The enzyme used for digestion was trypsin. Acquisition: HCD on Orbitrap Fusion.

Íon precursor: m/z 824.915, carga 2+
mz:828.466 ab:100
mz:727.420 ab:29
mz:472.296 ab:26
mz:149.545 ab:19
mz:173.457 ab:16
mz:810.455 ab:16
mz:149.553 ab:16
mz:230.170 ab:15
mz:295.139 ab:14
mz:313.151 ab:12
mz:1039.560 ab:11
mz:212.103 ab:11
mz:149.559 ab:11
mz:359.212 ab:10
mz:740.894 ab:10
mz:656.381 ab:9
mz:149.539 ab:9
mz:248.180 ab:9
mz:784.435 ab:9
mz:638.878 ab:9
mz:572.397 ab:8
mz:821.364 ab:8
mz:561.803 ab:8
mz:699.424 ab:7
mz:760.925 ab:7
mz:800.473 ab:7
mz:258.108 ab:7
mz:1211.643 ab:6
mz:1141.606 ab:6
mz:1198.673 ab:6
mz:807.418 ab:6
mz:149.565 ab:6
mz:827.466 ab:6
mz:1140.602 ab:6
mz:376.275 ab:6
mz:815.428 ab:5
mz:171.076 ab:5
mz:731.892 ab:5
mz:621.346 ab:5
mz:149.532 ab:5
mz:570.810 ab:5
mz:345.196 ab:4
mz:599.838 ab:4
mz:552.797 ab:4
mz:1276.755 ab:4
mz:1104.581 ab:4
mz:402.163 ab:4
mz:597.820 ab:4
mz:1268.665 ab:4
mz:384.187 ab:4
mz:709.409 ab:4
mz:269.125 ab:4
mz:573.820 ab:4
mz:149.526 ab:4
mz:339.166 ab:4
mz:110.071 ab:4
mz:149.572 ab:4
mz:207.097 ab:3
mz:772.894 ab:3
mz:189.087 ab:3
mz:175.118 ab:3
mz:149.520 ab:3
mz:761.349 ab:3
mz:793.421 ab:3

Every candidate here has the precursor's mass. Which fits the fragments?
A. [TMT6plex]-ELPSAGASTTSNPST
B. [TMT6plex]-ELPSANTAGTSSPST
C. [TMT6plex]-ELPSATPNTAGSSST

C fits best. Ion matches (b and y): 6 for A, 5 for B and 11 for C.

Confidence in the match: almost certain
Assignments:
* 207.10 = y2
* 821.36 = y9
* 359.21 = b1
* 472.30 = b2
* 656.38 = b4
* 727.42 = b5
* 828.47 = b6
* 1039.56 = b8
* 1140.60 = b9
* 1211.64 = b10
* 1268.67 = b11
* 189.09 = y2-H2O
* 709.41 = b5-H2O
* 810.46 = b6-H2O
* 699.42 = a5
* 800.47 = a6
* 212.10 = int PN
* 295.14 = int TPN-H2O
* 313.15 = int TPN
* 384.19 = int ATPN
* 230.17 = cleaved tag
* 1141.61 = b9+i